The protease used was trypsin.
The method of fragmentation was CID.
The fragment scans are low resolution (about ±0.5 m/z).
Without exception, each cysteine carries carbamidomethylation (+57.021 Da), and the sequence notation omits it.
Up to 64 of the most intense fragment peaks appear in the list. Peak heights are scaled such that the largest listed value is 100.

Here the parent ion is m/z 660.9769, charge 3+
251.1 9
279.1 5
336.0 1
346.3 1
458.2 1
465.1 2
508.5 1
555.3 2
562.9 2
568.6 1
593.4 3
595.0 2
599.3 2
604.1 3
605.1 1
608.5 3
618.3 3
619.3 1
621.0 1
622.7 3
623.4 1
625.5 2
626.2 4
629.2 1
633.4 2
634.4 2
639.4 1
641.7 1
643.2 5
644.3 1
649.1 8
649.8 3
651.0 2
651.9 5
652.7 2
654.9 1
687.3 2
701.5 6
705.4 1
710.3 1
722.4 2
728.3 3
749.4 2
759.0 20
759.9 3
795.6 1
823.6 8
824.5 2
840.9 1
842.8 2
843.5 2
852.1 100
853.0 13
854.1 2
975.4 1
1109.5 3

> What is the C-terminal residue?
It is lysine (K).

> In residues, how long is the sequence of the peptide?
Its length is 17 residues.

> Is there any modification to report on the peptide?
No, none.

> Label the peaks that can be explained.
251.1,a2
279.1,b2
593.4,y10^2
622.7,y16^3
701.5,y12^2
759.0,y13^2
823.6,y14^2
852.1,y15^2

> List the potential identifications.
#1 DYGEDSEGLHIVQEYVK (confidence 0.99)

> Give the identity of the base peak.
m/z 852.1 is labelled y15^2, which refers to the last 15 residues (GEDSEGLHIVQEYVK), charge 2+.

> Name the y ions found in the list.
y10, y12, y13, y14, y15 and y16.

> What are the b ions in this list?
b2.